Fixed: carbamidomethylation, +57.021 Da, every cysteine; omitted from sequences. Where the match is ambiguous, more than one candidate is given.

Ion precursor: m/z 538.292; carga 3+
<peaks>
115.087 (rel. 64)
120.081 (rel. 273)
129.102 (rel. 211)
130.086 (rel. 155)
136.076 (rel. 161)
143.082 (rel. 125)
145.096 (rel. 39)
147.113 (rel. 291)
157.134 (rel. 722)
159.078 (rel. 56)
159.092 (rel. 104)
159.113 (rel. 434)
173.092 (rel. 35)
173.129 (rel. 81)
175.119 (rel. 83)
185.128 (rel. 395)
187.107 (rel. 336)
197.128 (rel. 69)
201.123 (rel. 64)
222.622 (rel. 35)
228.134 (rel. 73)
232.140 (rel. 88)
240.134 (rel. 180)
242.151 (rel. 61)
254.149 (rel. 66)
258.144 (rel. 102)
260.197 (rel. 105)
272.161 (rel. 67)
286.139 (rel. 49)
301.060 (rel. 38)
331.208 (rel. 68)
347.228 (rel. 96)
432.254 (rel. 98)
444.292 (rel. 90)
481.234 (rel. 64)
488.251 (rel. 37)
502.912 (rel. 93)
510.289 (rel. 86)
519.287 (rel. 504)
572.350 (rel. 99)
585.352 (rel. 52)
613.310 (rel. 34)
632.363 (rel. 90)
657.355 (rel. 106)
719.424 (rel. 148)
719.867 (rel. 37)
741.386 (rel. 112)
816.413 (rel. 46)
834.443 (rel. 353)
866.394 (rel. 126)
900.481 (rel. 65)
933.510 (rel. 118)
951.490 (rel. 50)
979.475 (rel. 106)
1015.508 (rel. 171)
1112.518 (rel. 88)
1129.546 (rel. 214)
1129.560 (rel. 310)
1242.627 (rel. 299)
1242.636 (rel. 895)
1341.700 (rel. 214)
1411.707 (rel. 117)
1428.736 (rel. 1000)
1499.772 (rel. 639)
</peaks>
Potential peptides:
- LASVLNDDKFYSIK: 99%
Modified residues: none | Monoisotopic mass: 1611.8508 Da | Bond coverage: 12 of 13 | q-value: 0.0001 | Observed mass: 1611.854 Da | Residues whose order the peaks leave open: D8-K9
Labelled peaks: 120.081 -> immonium F | 129.102 -> y1-18 | 130.086 -> y1-17 | 136.076 -> immonium Y | 147.113 -> y1 | 157.134 -> a2 | 159.078 -> AS internal | 159.113 -> SV-28 internal | 173.129 -> SI-28 internal | 185.128 -> b2 | 187.107 -> SV internal | 201.123 -> SI internal | 228.134 -> LN internal | 240.134 -> ASV-18 internal | 254.149 -> b3-18 | 258.144 -> ASV internal | 260.197 -> y2 | 272.161 -> b3 | 347.228 -> y3 | 510.289 -> y4 | 613.310 -> y10-17(2+) | 657.355 -> y5 | 741.386 -> y13-18(2+) | 900.481 -> y7 | 1015.508 -> y8 | 1112.518 -> y9-17 | 1129.546 -> y9 | 1242.636 -> y10 | 1341.700 -> y11 | 1411.707 -> y12-17 | 1428.736 -> y12 | 1499.772 -> y13

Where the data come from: Species: Arabidopsis thaliana. Sample conditions: strain: Col-0; material: root; treatment: biotin 150 µM, 1 h; extract: streptavidin pull-down of biotinylated proteins. Enzyme used for proteolysis: trypsin. Instrument = Q Exactive HF. Processing: isotope clusters collapsed and converted to charge 1; other peaks left as measured.